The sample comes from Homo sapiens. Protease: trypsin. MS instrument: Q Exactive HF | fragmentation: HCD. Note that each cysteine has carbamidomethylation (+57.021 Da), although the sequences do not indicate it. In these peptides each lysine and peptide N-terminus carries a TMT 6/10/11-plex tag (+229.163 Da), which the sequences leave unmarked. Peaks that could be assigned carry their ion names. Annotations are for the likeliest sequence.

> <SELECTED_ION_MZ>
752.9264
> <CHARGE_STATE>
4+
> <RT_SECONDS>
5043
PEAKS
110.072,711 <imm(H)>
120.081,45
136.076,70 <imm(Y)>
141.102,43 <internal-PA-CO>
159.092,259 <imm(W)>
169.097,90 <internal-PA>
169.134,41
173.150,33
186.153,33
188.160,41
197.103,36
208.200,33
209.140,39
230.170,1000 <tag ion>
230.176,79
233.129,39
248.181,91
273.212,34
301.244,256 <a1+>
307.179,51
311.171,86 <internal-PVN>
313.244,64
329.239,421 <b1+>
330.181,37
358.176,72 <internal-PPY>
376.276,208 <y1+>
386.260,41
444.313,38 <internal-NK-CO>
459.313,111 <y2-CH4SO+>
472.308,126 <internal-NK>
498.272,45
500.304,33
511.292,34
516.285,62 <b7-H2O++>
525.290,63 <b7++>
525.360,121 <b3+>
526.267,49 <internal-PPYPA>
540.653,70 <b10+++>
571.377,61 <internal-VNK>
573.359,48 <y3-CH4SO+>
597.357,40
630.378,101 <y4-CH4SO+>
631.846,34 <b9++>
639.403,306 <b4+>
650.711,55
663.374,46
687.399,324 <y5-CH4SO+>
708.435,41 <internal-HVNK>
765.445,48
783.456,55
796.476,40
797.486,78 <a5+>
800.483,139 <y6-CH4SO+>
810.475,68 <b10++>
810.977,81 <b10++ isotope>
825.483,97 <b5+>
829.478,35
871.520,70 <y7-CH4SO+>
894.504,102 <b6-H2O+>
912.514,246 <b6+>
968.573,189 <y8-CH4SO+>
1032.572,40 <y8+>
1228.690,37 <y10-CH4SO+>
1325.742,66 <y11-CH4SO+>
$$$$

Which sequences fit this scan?
VPVNWSHVNKPPYPALGGNM[Oxidation]K
Confidence in the match: almost certain, 99%
Other contenders: n/a